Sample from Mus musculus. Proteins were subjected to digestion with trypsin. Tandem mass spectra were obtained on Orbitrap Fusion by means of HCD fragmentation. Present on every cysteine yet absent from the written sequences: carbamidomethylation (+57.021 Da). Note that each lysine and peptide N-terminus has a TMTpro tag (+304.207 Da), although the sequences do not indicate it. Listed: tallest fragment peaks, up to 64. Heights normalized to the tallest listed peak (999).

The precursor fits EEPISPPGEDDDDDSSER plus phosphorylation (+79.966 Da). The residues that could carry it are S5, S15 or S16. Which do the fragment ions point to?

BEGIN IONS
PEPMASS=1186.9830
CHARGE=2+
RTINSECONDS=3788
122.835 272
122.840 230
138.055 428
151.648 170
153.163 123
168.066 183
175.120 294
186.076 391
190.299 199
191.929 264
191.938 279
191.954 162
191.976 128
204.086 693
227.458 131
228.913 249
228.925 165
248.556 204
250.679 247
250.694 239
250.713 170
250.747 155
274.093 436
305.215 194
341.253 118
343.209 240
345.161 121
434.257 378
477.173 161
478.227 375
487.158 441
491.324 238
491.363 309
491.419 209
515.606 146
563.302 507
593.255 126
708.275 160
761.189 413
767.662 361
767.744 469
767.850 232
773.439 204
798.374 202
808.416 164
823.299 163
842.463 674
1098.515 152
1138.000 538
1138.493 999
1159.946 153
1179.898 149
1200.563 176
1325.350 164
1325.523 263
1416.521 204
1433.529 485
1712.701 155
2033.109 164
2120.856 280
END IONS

The site turns out to be S5: EEPIS(+79.97)PPGEDDDDDSSER. y4 at 478.227, y7 at 823.299 and y13 at 1433.529 can be matched with the modification on S5, but not with it on S15. When tested against y4 at 478.227, y7 at 823.299 and y13 at 1433.529, the placement at S5 holds and the placement at S16 does not.

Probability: 0.99
Fragment ions:
| m/z | ion |
|---|---|
| 1138.493 | prec-98^2 isotope |
| 842.463 | b5-98 |
| 1138.000 | prec-98^2 |
| 563.302 | b2 |
| 1433.529 | y13 |
| 434.257 | b1 |
| 478.227 | y4 |
| 175.120 | y1 |
| 773.439 | b4 |
| 1416.521 | y13-17 |
| 305.215 | tag ion |
| 823.299 | y7 |
| 708.275 | y6 |
| 1712.701 | y16-98 |
| 593.255 | y5 |